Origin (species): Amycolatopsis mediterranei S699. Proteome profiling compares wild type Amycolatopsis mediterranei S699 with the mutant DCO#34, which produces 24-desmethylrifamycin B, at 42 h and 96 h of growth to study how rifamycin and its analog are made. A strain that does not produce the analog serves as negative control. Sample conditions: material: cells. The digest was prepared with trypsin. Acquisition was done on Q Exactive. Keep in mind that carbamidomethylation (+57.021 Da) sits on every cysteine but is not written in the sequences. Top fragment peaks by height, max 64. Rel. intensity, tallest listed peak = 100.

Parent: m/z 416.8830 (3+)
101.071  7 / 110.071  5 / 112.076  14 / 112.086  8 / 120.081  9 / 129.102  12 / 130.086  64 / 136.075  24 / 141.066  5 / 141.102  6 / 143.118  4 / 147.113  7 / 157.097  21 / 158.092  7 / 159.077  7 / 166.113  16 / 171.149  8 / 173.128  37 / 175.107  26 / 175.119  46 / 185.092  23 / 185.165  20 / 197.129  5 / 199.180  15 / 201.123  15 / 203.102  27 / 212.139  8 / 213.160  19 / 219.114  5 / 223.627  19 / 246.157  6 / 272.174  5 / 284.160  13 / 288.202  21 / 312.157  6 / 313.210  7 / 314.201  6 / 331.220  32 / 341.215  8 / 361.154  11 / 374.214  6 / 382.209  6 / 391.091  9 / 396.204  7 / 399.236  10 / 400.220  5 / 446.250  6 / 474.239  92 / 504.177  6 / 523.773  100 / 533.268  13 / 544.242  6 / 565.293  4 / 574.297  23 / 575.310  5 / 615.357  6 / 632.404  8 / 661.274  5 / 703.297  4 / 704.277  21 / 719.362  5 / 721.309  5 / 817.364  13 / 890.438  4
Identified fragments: 175.119 [y1 +R]; 331.220 [y2 +R]; 166.113 [y2++]; 446.250 [y3 +D]; 223.627 [y3++]; 721.309 [y5 +CD]; 361.154 [y5++]; 474.239 [y7++ +LI]; 523.773 [y8++ +V]; 574.297 [y9++ +T]; 203.102 [b2 +TT]; 158.092 [y1-NH3]; 313.210 [y2-H2O]; 544.242 [y4-NH3]; 703.297 [y5-H2O]; 704.277 [y5-NH3]; 817.364 [y6-NH3]; 565.293 [y9-H2O++]; 185.092 [b2-H2O]; 284.160 [b3-H2O]; 175.107 [a2]; 173.128 [internal-TV-CO]; 185.165 [internal-VL-CO]; 201.123 [internal-TV]; 213.160 [internal-VL]; 391.091 [internal-CDD]; 504.177 [internal-ICDD]; 112.086 [imm(R-NH3)]
Plausible peptides:
- TTVLICDDRR	0.99
Mods: only the fixed ones
Formula: C50H89N17O18S
Matched intensity: 63%
Cleavages seen: 7 of 9
Protein match: Two-component system response regulator (RAM_03910, A0A9R0NRF7)
Taxon: Amycolatopsis mediterranei
Observed mass: 1247.627 Da